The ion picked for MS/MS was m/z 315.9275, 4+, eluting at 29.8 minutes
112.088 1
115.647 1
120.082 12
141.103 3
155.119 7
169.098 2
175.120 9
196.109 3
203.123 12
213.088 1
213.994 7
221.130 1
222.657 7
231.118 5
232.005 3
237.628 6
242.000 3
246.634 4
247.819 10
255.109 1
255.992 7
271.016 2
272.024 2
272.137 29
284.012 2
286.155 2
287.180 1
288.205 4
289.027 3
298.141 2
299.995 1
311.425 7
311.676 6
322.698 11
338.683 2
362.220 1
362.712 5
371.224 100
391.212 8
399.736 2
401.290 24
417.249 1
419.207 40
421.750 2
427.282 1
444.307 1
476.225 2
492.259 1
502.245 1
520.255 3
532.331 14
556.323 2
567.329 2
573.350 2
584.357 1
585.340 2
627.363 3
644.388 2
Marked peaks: 175.120 -> y1 | 444.307 -> y3 | 222.657 -> y3^2 | 573.350 -> y4 | 287.180 -> y4^2 | 644.388 -> y5 | 322.698 -> y5^2 | 371.224 -> y6^2 | 247.819 -> y6^3 | 421.750 -> y7^2 | 272.137 -> b2 | 419.207 -> b3 | 520.255 -> b4 | 427.282 -> y3-NH3 | 556.323 -> y4-NH3 | 627.363 -> y5-NH3 | 362.220 -> y6-H2O^2 | 362.712 -> y6-NH3^2 | 255.109 -> b2-NH3 | 502.245 -> b4-H2O | 391.212 -> a3 | 492.259 -> a4 | 311.425 -> parent-H2O^4 | 141.103 -> PA-CO internal | 169.098 -> PA internal | 298.141 -> PAE internal | 567.329 -> PAELR internal | 112.088 -> immonium R-NH3 | 120.082 -> immonium F | 311.676 -> parent-H2O^4 isotope
Top candidate: RDFTPAELRR, confident
Mods: none | Chemical formula: C54H89N19O16 | Matched intensity: 69% | Backbone bonds with an ion: 7 of 9 | Species: Homo sapiens | Residues whose order the peaks leave open: R1-D2, L8-R9

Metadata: Organism(s): Homo sapiens. The peptides come from proteins digested with trypsin. The fragmentation method was HCD.